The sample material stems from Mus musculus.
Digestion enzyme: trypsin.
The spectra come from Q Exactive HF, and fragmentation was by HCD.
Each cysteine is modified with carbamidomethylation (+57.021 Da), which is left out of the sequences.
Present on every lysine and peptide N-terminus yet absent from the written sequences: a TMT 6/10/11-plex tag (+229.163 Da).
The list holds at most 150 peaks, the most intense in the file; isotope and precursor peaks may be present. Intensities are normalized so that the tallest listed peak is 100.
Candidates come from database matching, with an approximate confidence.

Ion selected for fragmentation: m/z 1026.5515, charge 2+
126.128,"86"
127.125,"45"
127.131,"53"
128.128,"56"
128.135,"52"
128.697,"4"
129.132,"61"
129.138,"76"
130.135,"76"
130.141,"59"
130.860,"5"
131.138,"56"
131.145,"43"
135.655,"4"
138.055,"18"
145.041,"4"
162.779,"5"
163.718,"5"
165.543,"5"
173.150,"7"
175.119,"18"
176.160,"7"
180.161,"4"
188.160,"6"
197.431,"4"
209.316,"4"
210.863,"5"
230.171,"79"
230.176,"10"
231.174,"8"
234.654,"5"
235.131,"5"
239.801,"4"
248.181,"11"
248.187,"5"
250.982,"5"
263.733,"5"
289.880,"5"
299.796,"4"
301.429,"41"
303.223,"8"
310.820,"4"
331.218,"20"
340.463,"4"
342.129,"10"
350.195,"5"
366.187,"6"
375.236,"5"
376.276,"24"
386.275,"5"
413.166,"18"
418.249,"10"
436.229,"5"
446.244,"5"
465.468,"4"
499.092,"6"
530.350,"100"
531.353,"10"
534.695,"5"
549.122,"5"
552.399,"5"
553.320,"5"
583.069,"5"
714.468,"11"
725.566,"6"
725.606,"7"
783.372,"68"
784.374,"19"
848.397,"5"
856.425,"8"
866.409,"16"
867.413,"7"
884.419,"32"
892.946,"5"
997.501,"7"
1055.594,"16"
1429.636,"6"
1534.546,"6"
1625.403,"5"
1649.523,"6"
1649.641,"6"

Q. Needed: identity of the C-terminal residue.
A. K (lysine).

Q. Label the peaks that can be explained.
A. y3 (530.350), reporter (126.128), cleaved tag (230.171), reporter (129.138), reporter (130.135), b5 (783.372), reporter (129.132), reporter (130.141), reporter (131.138), reporter (128.128), reporter (127.131), reporter (128.135), reporter (127.125), reporter (131.145), b6 (884.419), y1 (376.276), b1 (331.218), b5+i (784.374), int(PEDA) (413.166), y8 (1055.594), b6-H2O (866.409), y5 (714.468), y3+i (531.353), b2 (418.249), int(PED) (342.129), a1 (303.223), cleaved tag+i (231.174), a6 (856.425), b6-H2O+i (867.413), b7 (997.501), a3 (553.320)

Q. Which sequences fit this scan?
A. TSYSDTIPEDALPGK (confidence 99%)

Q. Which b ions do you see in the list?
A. b1, b2, b5, b6 and b7.

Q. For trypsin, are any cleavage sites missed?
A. Missed sites: 0.